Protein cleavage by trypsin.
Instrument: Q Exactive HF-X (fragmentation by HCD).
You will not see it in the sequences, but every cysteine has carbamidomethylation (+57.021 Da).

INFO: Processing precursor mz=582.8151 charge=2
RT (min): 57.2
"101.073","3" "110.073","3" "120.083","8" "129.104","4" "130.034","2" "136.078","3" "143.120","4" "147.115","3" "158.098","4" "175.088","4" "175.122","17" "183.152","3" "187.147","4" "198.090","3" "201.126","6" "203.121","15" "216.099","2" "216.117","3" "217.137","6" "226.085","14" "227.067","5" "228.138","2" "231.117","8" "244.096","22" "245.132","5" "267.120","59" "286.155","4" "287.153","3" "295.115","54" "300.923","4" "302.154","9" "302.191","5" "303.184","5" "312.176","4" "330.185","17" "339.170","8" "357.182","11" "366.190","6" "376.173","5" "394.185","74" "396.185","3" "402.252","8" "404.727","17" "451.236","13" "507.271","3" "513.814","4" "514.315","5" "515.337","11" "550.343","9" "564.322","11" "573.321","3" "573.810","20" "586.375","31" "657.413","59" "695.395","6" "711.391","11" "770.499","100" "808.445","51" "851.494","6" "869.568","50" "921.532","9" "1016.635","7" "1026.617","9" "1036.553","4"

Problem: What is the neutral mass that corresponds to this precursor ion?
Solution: The expression (m/z − 1.00728) × 2 evaluates to 1163.616 Da.

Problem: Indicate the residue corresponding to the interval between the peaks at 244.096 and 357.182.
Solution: Observed difference: 113.086. Matching residue: leucine or isoleucine (L/I). Residue mass: 113.084.

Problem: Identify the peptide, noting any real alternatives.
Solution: QDLPFIFER
Match confidence: very high, 99%

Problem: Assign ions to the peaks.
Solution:
175.122 y1
451.236 y3
564.322 y4
711.391 y5
808.445 y6
404.727 y6^2+
921.532 y7
1036.553 y8
244.096 b2
357.182 b3
286.155 y2-H2O
226.085 b2-H2O
227.067 b2-NH3
339.170 b3-H2O
101.073 a1
216.099 a2
573.810 parent-H2O^2+
120.083 imm F

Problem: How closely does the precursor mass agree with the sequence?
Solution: Calc. m/z 582.8060, error +15.6 ppm.

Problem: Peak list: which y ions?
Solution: y1, y3, y4, y5, y6, y7 and y8.

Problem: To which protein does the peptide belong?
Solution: histidine kinase (MX635_04105, A0AAW8R7B9, Carnobacterium divergens), residues 537 to 545; the same sequence is also encoded elsewhere (other genes: 1).